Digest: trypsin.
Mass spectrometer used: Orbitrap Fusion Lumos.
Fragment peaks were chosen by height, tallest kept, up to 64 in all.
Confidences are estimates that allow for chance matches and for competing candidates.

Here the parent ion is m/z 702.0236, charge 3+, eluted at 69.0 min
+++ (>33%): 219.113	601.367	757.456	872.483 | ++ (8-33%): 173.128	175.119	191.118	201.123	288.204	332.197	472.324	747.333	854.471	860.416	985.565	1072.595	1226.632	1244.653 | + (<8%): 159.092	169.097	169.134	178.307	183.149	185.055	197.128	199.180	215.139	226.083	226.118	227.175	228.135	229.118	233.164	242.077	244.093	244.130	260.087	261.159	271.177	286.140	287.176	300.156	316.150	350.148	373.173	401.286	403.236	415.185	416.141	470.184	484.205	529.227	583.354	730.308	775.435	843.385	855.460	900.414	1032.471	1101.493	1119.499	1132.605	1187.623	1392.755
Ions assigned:
y1 175.12
y2 288.20
y3 401.29
y4 472.32
y5 601.37
y7 757.46
y8 872.48
y9 985.57
y10 1072.60
y11 1187.62
y12 1244.65
b2 219.11
b3 332.20
b4 403.24
b7 747.33
b8 860.42
b10 1032.47
b11 1119.50
y2-17 271.18
y5-18 583.35
y8-18 854.47
y8-17 855.46
y12-18 1226.63
b7-17 730.31
b8-17 843.39
b9-17 900.41
b11-18 1101.49
a2 191.12
internal SL-28 173.13
internal LI-28 199.18
internal SL 201.12
internal LI 227.18
internal NL 228.14
internal LD 229.12
internal FL-28 233.16
internal GDS-18 242.08
internal GDS 260.09
internal FL 261.16
internal LGD 286.14
internal LAD 300.16
internal DSL 316.15
internal LGDS 373.17
internal LADD 415.19
internal ADDN 416.14
Best hit: AFLADDNLGDSLDGVEALIR (prob. 99%)
Modifications: none | Elemental formula: C91H146N24O33 | Error: +0.3 ppm | Bonds covered: 15 of 19 | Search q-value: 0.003 | Neutral mass: 2103.049 Da | Order not shown by the fragments: A1-F2, D5-N7, G14-V15